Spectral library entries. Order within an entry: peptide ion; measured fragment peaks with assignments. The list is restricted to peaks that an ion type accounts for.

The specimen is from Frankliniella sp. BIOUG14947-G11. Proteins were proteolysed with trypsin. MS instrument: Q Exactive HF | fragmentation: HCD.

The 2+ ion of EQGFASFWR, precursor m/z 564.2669
120.081|56 [immonium F]
159.077|6 [int(AS)]
159.092|7 [immonium W]
175.119|19 [y1]
240.097|42 [b2-H2O]
241.082|9 [b2-NH3]
258.109|9 [b2]
297.119|31 [b3-H2O]
361.198|14 [y2]
444.187|14 [b4-H2O]
490.739|8 [y8-H2O²⁺]
508.266|19 [y3]
595.299|66 [y4]
666.335|86 [y5]
813.400|17 [y6]
870.424|100 [y7]
936.390|10 [b8-NH3]
Est. probability: 0.99